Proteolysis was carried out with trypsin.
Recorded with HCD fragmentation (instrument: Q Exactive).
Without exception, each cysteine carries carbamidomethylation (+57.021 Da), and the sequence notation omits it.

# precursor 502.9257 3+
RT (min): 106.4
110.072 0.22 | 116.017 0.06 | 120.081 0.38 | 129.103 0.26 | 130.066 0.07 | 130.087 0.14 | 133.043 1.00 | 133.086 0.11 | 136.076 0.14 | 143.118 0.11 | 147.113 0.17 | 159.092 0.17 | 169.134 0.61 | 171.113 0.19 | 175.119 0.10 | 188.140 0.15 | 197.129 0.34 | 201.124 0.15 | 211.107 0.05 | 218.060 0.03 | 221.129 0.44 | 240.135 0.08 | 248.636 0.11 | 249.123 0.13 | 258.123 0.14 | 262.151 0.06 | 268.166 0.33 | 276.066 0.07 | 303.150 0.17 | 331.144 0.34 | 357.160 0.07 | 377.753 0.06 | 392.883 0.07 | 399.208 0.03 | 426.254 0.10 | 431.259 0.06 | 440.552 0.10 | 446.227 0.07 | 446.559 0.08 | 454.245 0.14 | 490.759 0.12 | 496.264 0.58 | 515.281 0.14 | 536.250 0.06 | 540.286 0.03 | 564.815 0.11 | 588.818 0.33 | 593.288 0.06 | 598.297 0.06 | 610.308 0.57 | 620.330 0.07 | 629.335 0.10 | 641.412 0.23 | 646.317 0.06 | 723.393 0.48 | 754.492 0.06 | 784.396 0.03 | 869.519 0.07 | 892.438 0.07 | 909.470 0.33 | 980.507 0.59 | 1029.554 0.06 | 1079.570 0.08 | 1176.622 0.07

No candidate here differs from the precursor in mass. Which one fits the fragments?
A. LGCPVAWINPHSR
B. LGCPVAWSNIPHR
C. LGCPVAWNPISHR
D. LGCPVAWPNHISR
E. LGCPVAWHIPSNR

The answer is A, LGCPVAWINPHSR. Count of matched b and y ions: 17 for A, 13 for B, 14 for C, 14 for D and 13 for E.

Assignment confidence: 99%
What each peak is:
* 175.12 = y1
* 262.15 = y2
* 399.21 = y3
* 496.26 = y4
* 248.64 = y4++
* 610.31 = y5
* 723.39 = y6
* 909.47 = y7
* 980.51 = y8
* 490.76 = y8++
* 1079.57 = y9
* 540.29 = y9++
* 1176.62 = y10
* 588.82 = y10++
* 392.88 = y10+++
* 171.11 = b2
* 331.14 = b3
* 598.30 = b6
* 593.29 = y5-NH3
* 892.44 = y7-NH3
* 446.23 = y7-H2O++
* 143.12 = a2
* 303.15 = a3
* 169.13 = internal PV-CO
* 197.13 = internal PV
* 218.06 = internal GC
* 258.12 = internal AW
* 268.17 = internal PVA
* 357.16 = internal CPV
* 454.25 = internal PVAW
* 110.07 = H immonium
* 133.04 = C(cam) immonium
* 159.09 = W immonium